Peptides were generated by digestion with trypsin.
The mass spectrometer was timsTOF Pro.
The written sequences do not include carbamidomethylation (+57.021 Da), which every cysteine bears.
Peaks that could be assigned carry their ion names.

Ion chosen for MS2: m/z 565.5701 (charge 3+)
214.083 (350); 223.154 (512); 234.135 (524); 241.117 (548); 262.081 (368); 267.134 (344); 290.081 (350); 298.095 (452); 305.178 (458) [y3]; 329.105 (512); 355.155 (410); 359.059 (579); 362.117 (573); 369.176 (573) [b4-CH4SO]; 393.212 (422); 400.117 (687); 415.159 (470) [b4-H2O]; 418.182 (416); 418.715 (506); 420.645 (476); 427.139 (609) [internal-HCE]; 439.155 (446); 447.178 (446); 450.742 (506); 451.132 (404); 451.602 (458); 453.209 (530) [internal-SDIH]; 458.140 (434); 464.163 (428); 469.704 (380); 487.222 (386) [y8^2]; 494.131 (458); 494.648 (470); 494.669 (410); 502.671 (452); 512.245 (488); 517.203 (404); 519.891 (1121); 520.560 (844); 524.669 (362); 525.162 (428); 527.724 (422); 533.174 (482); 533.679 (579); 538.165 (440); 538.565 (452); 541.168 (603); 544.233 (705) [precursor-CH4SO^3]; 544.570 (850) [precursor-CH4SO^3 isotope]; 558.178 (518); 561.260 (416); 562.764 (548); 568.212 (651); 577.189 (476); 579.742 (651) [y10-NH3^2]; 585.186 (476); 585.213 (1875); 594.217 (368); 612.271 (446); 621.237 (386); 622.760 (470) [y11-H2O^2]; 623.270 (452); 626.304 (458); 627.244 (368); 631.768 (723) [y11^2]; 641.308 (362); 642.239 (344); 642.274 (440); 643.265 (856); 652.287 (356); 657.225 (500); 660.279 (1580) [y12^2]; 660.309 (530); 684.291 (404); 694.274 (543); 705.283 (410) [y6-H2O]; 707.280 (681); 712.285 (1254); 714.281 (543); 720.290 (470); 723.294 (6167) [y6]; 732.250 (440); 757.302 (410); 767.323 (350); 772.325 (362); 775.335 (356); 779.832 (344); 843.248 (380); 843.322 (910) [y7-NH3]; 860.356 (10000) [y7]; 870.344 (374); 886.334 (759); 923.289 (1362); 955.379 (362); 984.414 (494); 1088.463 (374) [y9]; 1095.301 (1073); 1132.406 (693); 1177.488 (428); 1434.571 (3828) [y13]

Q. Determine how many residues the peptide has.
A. A total of 15 residues.

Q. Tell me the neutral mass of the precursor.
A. Multiplying (m/z − 1.00728) by 3 gives a neutral mass of 1693.688 Da.

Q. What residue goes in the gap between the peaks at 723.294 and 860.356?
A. The gap amounts to 137.062; the matching residue is histidine (H) at residue mass 137.059.

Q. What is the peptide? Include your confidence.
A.
1. M[+15.9949]IDGSSDIHCEETGK: confident

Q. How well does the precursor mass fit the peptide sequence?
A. The deviation from the calculated m/z of 565.5714 is -2.3 ppm.

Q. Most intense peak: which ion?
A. m/z 860.356 is labelled y7, which refers to the last 7 residues (HCEETGK), charge 1+.

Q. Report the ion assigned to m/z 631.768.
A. m/z 631.768 is due to y11^2, that is, the last 11 residues (SSDIHCEETGK), charge 2+.

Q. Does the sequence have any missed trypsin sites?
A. The peptide contains none.